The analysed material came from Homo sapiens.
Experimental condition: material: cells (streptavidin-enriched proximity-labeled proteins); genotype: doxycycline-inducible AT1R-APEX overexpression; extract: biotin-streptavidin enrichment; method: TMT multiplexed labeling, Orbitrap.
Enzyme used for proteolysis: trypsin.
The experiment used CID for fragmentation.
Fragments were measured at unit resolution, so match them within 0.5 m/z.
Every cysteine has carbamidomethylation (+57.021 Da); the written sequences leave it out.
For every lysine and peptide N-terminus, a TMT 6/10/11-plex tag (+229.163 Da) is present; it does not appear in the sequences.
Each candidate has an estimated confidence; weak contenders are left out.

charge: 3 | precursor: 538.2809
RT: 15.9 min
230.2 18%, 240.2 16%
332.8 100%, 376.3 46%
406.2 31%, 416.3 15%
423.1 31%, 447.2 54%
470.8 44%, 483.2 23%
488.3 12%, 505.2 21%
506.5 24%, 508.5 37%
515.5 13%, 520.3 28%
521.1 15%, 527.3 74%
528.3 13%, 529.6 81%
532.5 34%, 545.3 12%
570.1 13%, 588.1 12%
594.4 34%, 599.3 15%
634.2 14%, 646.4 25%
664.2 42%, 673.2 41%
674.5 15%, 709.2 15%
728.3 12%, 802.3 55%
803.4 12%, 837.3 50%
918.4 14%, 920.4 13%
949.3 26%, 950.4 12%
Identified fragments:
y3+	416.3
y4+	545.3
y5+	673.2
y6+	802.3
y7+	949.3
b3+	527.3
b4+	664.2
b4++	332.8
b5++	406.2
b6++	470.8
b8++ or y9-H2O++	599.3
parent-H2O+++	532.5
b3+ iso1	528.3
y6+ iso1	803.4
y7+ iso1	950.4
Leading candidate: APEHFEQEQLR, secure
Mods: only the fixed ones; Precursor error: +0.0 ppm; Share of listed intensity explained: 45%; Bonds covered: 6 of 10; Protein match: G protein-regulated inducer of neurite outgrowth 3 (GPRIN3, Q6ZVF9); Protein's organism: Homo sapiens; Precursor neutral mass: 1611.821 Da; Order taken from the database: A1-E3, Q9-R11